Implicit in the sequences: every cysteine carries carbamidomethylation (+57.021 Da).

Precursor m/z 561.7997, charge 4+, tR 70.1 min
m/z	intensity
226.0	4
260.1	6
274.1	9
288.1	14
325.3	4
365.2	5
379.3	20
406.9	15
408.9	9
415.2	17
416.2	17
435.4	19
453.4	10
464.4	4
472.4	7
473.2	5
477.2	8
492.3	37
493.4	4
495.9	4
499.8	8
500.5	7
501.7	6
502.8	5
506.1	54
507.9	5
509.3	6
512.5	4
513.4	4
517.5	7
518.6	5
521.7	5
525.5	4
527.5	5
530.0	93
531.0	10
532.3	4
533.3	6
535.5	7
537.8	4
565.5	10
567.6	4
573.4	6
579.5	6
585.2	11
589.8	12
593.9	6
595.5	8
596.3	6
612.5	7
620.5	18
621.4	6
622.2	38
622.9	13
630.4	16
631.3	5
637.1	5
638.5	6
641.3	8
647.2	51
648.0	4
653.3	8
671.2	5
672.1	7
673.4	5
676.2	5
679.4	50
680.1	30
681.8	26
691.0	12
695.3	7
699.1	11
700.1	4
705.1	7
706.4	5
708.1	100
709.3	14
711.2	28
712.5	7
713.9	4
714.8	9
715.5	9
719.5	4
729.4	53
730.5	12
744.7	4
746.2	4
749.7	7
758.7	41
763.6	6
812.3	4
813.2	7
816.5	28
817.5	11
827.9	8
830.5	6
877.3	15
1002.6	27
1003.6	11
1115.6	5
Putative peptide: TWGDLGVTGDLANKPVQLFGR
Certainty: almost certain
Chemical formula: C101H158N28O30; Calculated mass: 2243.1699 Da; Error: -0.1 ppm; Precursor neutral mass: 2243.170 Da
Labelled peaks:
mz,ion
379.3,y3
492.3,y4
620.5,y5
719.5,y6
816.5,y7
408.9,y7^2
530.0,y9^2
565.5,y10^2
622.2,y11^2
415.2,y11^3
679.4,y12^2
453.4,y12^3
708.1,y13^2
758.7,y14^2
506.1,y14^3
653.3,y19^3
288.1,b2
573.4,b5
630.4,b6
729.4,b7
830.5,b8
1002.6,b10
1115.6,b11
593.9,b12^2
877.3,b17^2
699.1,y13-18^2
260.1,a2
493.4,y4 isotope
621.4,y5 isotope
631.3,b6 isotope
730.5,b7 isotope
817.5,y7 isotope
1003.6,b10 isotope

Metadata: For digestion, trypsin was used. Fragment tolerance: 0.5 m/z.